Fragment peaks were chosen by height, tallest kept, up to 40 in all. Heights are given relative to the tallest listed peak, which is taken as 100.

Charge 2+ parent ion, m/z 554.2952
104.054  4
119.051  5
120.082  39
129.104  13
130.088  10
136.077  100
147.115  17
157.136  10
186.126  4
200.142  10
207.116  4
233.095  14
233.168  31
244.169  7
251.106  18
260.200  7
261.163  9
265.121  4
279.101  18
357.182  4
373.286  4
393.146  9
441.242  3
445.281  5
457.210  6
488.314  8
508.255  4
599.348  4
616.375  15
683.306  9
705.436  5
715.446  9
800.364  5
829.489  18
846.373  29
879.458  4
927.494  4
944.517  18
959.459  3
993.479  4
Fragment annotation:
| m/z | ion |
|---|---|
| 147.115 | y1 |
| 260.200 | y2 |
| 373.286 | y3 |
| 488.314 | y4 |
| 616.375 | y5 |
| 715.446 | y6 |
| 829.489 | y7 |
| 944.517 | y8 |
| 279.101 | b2 |
| 393.146 | b3 |
| 129.104 | y1-H2O |
| 130.088 | y1-NH3 |
| 599.348 | y5-NH3 |
| 927.494 | y8-NH3 |
| 251.106 | a2 |
| 357.182 | int QDI |
| 457.210 | int DNVQ |
| 136.077 | immonium Y |
Call: YDNVQDIIK, 0.99
Modified residues: none
Neutral mass: 1106.576 Da
Order taken from the database: none

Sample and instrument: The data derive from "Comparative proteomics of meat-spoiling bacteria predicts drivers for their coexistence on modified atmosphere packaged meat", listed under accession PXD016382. Experimental condition: material: bacterial cells; medium: meat simulation medium; time: exponential growth phase. The digesting enzyme was trypsin. MS instrument: Q Exactive HF-X | fragmentation: HCD.